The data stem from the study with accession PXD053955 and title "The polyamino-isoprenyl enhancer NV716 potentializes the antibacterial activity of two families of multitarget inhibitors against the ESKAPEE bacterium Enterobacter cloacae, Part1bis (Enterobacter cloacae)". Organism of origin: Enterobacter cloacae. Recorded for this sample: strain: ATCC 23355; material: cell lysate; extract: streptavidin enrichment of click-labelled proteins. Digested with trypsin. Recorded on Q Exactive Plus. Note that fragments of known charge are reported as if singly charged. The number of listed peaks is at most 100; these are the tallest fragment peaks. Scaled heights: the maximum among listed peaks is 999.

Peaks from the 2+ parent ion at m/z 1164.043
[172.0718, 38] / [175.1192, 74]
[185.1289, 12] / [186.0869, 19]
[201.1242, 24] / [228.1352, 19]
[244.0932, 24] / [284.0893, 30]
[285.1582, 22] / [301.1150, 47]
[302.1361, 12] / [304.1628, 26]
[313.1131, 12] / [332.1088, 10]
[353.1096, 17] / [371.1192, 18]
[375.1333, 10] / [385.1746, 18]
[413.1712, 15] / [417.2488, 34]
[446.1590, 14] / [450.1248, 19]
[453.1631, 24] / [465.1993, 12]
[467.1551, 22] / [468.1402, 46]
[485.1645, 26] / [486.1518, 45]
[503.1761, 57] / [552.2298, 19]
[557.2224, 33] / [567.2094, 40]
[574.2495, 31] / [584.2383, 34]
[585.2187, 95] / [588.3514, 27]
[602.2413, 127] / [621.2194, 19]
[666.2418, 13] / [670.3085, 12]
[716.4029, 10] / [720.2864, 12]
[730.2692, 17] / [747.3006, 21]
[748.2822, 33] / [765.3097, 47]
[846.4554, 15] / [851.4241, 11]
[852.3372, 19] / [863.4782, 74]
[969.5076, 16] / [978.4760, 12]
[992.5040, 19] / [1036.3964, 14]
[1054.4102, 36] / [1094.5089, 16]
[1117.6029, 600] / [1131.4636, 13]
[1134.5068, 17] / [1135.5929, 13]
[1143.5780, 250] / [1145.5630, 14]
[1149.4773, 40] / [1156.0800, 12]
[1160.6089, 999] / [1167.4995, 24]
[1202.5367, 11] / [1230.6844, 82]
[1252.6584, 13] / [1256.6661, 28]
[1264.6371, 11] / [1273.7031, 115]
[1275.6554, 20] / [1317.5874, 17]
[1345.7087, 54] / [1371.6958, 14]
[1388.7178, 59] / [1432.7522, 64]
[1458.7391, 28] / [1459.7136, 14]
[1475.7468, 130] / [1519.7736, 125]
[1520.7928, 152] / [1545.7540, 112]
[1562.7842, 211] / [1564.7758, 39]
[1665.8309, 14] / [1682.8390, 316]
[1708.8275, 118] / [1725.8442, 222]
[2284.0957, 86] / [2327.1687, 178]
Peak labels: 175.12 is y1+, 304.16 is y2+, 417.25 is y3+, 588.35 is y4+, 716.40 is y5+, 863.48 is y6+, 992.50 is y7+, 1160.61 is y9+, 1273.70 is y10+, 1388.72 is y11+, 1475.75 is y12+, 1562.78 is y13+, 1725.84 is y14+, 172.07 is b2+, 301.12 is b3+, 503.18 is b5+, 602.24 is b6+, 765.31 is b7+, 852.34 is b8+, 1054.41 is b10+, 1167.50 is b11+, 846.46 is y6-NH3+, 1143.58 is y9-NH3+, 1256.67 is y10-NH3+, 1371.70 is y11-NH3+, 1458.74 is y12-NH3+, 1545.75 is y13-NH3+, 1708.83 is y14-NH3+, 284.09 is b3-NH3+, 371.12 is b4-NH3+, 485.16 is b5-H2O+, 486.15 is b5-NH3+, 584.24 is b6-H2O+, 585.22 is b6-NH3+, 747.30 is b7-H2O+, 748.28 is b7-NH3+, 1036.40 is b10-H2O+, 1149.48 is b11-H2O+, 574.25 is a6+, 244.09 is int(NE), 302.14 is int(SDV), 332.11 is int(ESD), 453.16 is int(YSSD), 465.20 is int(SDVY)
Proposed peptide: GNESDVYSSDIPAEFQK[+43.0058]LER
Conf.: 90%
Backbone bonds with an ion: 16 of 19
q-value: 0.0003
Observed mass: 2326.071 Da
Residues whose order the peaks leave open: G1-N2, S4-D5, P12-A13